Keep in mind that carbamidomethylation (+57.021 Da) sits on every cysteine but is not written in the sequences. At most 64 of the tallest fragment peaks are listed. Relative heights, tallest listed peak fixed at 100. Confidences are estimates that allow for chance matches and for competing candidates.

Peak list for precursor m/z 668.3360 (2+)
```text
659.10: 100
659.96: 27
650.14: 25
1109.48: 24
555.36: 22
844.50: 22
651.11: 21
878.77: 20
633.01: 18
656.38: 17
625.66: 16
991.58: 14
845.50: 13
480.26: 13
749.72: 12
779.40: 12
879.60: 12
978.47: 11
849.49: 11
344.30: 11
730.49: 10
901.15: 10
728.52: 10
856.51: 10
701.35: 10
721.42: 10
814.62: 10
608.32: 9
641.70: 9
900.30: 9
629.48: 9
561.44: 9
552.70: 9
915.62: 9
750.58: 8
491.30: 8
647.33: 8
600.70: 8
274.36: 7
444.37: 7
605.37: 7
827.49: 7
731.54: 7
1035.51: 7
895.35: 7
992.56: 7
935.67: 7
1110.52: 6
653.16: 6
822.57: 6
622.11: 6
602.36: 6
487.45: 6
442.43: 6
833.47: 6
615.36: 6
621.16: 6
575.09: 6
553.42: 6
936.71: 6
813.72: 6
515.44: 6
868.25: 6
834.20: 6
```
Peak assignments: y4+ = 480.26, y9++ = 555.36, y5+ = 608.32, b5+ = 615.36, parent-H2O++ = 659.10, y6+ = 721.42, b6+ = 728.52, y7+ = 849.49, b7+ = 856.51, y8+ = 978.47, y9+ = 1109.48, y9+ 13C = 1110.52
Likeliest peptide: LLMEQLQSDMK
Probability correct: 99%
Modifications: none
Monoisotopic mass: 1334.6574 Da
Error: +0.0 ppm
Explained intensity: 31%
Bond coverage: 6 of 10
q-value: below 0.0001
Stretches of unproven order: S8-K11

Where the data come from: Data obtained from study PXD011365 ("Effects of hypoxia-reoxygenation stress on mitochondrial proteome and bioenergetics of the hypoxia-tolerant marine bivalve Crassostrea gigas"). organism=Magallana gigas. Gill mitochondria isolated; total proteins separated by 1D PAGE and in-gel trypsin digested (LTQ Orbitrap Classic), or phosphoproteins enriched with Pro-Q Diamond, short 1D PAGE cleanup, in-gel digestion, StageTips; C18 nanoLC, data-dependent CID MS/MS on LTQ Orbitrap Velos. Proteolysis: trypsin. Low-resolution MS/MS; allow 0.5 m/z on fragment masses.